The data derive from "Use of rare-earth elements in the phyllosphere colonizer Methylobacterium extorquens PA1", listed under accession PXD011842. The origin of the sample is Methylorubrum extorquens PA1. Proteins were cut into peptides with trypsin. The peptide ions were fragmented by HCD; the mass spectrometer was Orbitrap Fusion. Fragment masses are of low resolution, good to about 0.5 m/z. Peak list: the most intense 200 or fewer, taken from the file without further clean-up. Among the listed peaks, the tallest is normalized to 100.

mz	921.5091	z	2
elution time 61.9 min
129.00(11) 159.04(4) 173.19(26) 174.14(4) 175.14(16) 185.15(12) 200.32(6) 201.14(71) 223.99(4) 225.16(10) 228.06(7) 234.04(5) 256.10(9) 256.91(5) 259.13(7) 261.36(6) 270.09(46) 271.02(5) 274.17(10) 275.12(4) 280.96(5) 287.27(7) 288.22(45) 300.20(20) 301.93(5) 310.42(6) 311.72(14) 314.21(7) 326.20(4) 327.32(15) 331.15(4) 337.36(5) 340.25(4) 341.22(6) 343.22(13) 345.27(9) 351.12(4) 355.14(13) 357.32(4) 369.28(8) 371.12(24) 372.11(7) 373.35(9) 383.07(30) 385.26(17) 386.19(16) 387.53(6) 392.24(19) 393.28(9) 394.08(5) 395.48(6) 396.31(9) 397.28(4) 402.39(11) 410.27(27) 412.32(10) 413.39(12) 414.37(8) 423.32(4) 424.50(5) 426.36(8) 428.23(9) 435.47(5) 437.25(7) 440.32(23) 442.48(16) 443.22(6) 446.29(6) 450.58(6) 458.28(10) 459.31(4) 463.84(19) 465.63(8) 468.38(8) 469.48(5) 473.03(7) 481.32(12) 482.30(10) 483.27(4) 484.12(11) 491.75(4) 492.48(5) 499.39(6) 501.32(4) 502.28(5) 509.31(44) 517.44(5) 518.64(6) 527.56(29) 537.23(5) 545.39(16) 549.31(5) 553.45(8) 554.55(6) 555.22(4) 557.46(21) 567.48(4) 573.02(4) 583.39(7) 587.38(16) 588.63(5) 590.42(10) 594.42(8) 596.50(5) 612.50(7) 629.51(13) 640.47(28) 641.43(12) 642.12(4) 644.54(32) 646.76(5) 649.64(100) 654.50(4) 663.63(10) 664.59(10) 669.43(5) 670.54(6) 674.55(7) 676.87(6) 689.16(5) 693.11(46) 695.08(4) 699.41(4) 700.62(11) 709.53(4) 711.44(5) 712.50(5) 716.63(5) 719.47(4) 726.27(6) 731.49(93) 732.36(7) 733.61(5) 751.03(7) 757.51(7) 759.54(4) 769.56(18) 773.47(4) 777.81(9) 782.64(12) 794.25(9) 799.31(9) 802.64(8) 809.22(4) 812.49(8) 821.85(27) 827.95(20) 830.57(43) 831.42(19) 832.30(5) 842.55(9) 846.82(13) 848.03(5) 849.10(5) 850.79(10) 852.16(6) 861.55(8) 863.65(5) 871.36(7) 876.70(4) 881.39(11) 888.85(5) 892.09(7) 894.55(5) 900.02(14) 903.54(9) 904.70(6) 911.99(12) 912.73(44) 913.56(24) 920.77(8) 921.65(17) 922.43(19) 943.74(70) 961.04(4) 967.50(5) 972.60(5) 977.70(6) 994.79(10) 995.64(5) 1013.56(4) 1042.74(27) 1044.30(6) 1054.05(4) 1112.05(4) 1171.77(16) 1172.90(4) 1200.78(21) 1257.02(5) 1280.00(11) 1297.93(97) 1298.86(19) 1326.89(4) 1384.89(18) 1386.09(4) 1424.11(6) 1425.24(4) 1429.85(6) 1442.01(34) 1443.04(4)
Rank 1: TVSIGSPGTVLVSGGQQVR (confidence 99%)
Modified residues: none; Matched intensity: 43%; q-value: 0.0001; Stretches of unproven order: T1-V2, G15-Q16
Peak annotations: 175.14 -> y1+; 274.17 -> y2+; 402.39 -> y3+; 587.38 -> y5+; 644.54 -> y6+; 731.49 -> y7+; 830.57 -> y8+; 943.74 -> y9+; 1042.74 -> y10+; 1200.78 -> y12+; 1297.93 -> y13+; 649.64 -> y13++; 1384.89 -> y14+; 693.11 -> y14++; 1442.01 -> y15+; 821.85 -> y17++; 201.14 -> b2+; 288.22 -> b3+; 458.28 -> b5+; 545.39 -> b6+; 699.41 -> b8+; 385.26 -> y3-NH3+; 270.09 -> b3-H2O+; 440.32 -> b5-H2O+; 782.64 -> b9-H2O+; 994.79 -> b11-H2O+; 173.19 -> a2+; 373.35 -> a4+; 517.44 -> a6+; 912.73 -> parent-H2O++; 459.31 -> b5+ isotope; 732.36 -> y7+ isotope; 831.42 -> y8+ isotope; 995.64 -> b11-H2O+ isotope; 1298.86 -> y13+ isotope; 1443.04 -> y15+ isotope